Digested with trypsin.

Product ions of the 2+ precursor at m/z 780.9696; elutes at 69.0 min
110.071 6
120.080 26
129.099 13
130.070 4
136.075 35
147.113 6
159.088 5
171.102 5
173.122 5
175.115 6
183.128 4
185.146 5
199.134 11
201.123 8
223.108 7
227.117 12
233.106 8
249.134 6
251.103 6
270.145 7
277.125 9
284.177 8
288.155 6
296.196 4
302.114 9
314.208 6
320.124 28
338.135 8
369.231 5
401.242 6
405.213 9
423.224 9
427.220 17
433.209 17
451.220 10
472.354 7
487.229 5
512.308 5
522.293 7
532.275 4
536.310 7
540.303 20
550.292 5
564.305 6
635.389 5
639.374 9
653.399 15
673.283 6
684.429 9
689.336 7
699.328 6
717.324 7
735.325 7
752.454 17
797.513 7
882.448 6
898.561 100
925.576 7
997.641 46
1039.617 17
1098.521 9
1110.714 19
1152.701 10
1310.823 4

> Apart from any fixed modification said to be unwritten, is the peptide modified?
No, nothing to report.

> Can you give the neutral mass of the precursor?
Multiplying (m/z − 1.00728) by 2 gives a neutral mass of 1559.925 Da.

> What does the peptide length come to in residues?
Residues: 14.

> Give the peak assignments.
- 136.075: immonium Y
- 147.113: y_1
- 201.123: int SL
- 223.108: a_2
- 251.103: b_2
- 270.145: int SSL-H2O
- 288.155: int SSL
- 296.196: int SLI-H2O
- 314.208: int SLI
- 320.124: b_3-H2O
- 338.135: b_3
- 401.242: int SSLI
- 423.224: a_4
- 427.220: int PTID
- 433.209: b_4-H2O
- 451.220: b_4
- 472.354: y_4
- 536.310: a_5
- 540.303: int PTIDI
- 564.305: b_5
- 898.561: y_8
- 997.641: y_9
- 1110.714: y_10
- 1310.823: y_12

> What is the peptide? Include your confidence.
1. YSSLIVPTIDIIVK (prob. 99%)

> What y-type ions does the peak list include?
y1, y4, y8, y9, y10 and y12.

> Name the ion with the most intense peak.
Peak m/z 898.561 -> y_8: the last 8 residues (PTIDIIVK), charge 1+.

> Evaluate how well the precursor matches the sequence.
Calculated m/z: 780.9660; error: +4.6 ppm.